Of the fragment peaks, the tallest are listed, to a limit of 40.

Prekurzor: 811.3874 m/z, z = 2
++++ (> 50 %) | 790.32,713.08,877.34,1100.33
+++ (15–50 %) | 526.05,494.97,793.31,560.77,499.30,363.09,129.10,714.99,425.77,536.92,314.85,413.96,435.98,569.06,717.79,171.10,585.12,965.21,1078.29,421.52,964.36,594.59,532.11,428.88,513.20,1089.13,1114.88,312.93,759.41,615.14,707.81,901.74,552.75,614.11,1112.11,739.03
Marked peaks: y3 = 363.09, y8 = 790.32, y9 = 877.34, y10 = 964.36, y11 = 1078.29, b2 = 171.10, y1-H2O = 129.10, y5-NH3 = 532.11
Best candidate: GLATNSNSSPGSSVSEK
Match confidence: good
Error: +0.7 ppm
Matched intensity: 26%
Backbone bonds with an ion: 6 of 16
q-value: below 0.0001
Observed mass: 1620.760 Da

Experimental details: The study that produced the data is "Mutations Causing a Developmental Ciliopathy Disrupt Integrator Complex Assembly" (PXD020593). The study's record names Drosophila melanogaster and Homo sapiens. Sample conditions: strain: S2. The digest was prepared with trypsin. Spectrometer: Orbitrap Fusion. Low-resolution MS/MS; allow 0.5 m/z on fragment masses.